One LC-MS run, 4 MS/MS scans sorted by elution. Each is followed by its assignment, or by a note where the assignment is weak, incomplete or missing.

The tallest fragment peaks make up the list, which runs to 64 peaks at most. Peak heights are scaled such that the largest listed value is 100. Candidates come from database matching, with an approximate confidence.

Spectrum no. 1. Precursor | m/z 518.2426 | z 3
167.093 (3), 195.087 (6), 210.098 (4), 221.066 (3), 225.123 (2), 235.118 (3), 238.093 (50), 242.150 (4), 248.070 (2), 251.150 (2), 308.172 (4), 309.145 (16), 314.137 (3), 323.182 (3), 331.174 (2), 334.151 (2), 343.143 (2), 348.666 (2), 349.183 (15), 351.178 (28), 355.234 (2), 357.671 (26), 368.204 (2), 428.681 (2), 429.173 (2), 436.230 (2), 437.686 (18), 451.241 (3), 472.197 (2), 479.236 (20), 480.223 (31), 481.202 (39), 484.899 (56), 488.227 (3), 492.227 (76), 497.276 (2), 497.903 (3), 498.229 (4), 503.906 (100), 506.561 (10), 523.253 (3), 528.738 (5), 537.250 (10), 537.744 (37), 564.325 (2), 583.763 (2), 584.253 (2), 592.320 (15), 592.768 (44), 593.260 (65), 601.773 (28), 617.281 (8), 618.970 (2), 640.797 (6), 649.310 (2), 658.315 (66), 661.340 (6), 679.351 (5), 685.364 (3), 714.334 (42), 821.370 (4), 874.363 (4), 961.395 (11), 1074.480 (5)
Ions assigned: 349.183 (y(3)), 480.223 (y(4)), 617.281 (y(5)), 309.145 (y(5)(2+)), 714.334 (y(6)), 357.671 (y(6)(2+)), 874.363 (y(7)), 437.686 (y(7)(2+)), 961.395 (y(8)), 481.202 (y(8)(2+)), 1074.480 (y(9)), 537.744 (y(9)(2+)), 601.773 (y(10)(2+)), 658.315 (y(11)(2+)), 484.899 (y(12)(3+)), 238.093 (b(2)), 351.178 (b(3)), 479.236 (b(4)), 592.320 (b(5)), 679.351 (b(6)), 537.250 (b(9)(2+)), 331.174 (y(3)-H2O), 348.666 (y(6)-H2O(2+)), 428.681 (y(7)-H2O(2+)), 429.173 (y(7)-NH3(2+)), 472.197 (y(8)-H2O(2+)), 592.768 (y(10)-H2O(2+)), 593.260 (y(10)-NH3(2+)), 649.310 (y(11)-H2O(2+)), 661.340 (b(6)-H2O), 821.370 (b(7)-H2O), 528.738 (b(9)-NH3(2+)), 210.098 (a(2)), 323.182 (a(3)), 451.241 (a(4)), 564.325 (a(5)), 235.118 (int. PH), 242.150 (int. LQ), 248.070 (int. SC[+57.0215]), 251.150 (int. HL), 355.234 (int. LQI)
Sequences that fit: {"[+43.0058]-GHLQISC[+57.0215]PHMSSR": "medium, 70%", "something unlisted": "very low, 30%"}

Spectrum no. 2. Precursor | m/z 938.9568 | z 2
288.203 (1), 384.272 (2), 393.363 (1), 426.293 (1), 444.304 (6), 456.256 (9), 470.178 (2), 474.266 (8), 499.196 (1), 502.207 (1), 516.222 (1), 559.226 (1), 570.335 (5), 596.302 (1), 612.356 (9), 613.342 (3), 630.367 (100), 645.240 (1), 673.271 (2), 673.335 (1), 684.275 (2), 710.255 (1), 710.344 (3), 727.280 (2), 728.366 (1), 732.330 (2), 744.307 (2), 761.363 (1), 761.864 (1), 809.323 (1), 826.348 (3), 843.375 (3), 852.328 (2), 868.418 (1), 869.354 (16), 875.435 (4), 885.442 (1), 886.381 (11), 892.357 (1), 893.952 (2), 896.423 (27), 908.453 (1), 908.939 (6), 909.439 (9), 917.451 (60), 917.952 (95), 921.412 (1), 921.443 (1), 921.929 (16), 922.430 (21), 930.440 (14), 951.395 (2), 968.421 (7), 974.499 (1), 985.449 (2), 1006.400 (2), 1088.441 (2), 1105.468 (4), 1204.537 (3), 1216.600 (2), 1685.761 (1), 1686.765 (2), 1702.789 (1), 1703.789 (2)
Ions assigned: none made
Sequences that fit: unknown

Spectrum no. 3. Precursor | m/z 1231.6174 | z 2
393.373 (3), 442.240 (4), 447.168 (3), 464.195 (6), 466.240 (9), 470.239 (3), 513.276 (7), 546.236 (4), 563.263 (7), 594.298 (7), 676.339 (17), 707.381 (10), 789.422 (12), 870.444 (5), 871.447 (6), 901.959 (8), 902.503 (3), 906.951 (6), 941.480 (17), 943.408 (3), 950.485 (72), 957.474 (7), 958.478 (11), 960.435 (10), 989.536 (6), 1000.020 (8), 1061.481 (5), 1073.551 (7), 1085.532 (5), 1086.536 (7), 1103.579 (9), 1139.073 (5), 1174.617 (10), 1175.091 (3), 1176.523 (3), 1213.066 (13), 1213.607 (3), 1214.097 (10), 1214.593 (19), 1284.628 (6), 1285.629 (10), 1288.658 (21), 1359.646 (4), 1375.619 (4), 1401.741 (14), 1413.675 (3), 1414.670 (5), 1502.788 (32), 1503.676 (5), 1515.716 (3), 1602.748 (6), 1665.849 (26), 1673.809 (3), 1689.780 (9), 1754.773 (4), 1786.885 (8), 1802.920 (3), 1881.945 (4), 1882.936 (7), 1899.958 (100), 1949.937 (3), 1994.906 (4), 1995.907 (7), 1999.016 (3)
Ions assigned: 442.240 (y(4)), 513.276 (y(5)), 676.339 (y(6)), 789.422 (y(7)), 902.503 (y(8)), 989.536 (y(9)), 1103.579 (y(10)), 1174.617 (y(11)), 1288.658 (y(12)), 1401.741 (y(13)), 1502.788 (y(14)), 1665.849 (y(15)), 1802.920 (y(16)), 901.959 (y(16)(2+)), 1899.958 (y(17)), 950.485 (y(17)(2+)), 1999.016 (y(18)), 1000.020 (y(18)(2+)), 1073.551 (y(19)(2+)), 1139.073 (y(20)(2+)), 464.195 (b(4)), 563.263 (b(5)), 960.435 (b(8)), 1061.481 (b(9)), 1359.646 (b(12)), 1673.809 (b(15)), 1786.885 (b(16)), 1949.937 (b(17)), 1881.945 (y(17)-H2O), 1882.936 (y(17)-NH3), 941.480 (y(17)-H2O(2+)), 447.168 (b(4)-NH3), 546.236 (b(5)-NH3), 943.408 (b(8)-NH3)
Sequences that fit: {"NAMFVPHYTLNANSIIYALN[-17.0265]GR": "medium, 70%", "something unlisted": "very low, 30%"}

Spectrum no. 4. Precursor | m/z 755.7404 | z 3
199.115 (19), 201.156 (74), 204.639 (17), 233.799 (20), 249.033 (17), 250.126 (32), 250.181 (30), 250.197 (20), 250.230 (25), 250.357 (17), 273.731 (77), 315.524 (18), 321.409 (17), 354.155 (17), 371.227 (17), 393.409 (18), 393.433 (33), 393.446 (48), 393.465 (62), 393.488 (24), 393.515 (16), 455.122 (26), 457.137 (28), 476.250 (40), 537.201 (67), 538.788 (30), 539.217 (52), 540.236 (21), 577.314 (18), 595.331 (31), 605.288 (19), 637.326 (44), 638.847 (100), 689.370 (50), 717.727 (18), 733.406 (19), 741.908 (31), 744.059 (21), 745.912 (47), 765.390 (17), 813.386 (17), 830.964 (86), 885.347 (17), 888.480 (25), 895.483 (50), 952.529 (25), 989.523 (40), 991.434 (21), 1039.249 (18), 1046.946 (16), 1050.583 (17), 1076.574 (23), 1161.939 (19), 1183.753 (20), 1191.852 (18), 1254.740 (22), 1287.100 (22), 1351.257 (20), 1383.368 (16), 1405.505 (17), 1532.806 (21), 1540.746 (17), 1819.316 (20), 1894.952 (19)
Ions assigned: 637.326 (y(6)), 765.390 (y(8)), 538.788 (y(11)(2+)), 595.331 (y(12)(2+)), 638.847 (y(13)(2+)), 689.370 (y(14)(2+)), 745.912 (y(15)(2+)), 830.964 (y(17)(2+)), 895.483 (y(18)(2+)), 717.727 (y(21)(3+)), 476.250 (b(4)), 605.288 (b(5)), 888.480 (b(8)), 989.523 (b(9))
Sequences that fit: {"[+43.0058]-ATFLEGIITSLPTLGAGQSAFK": "very low, 25%", "something unlisted": "medium, 75%"}

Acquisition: Protease for the digest: trypsin. Setup: LTQ Orbitrap, CID.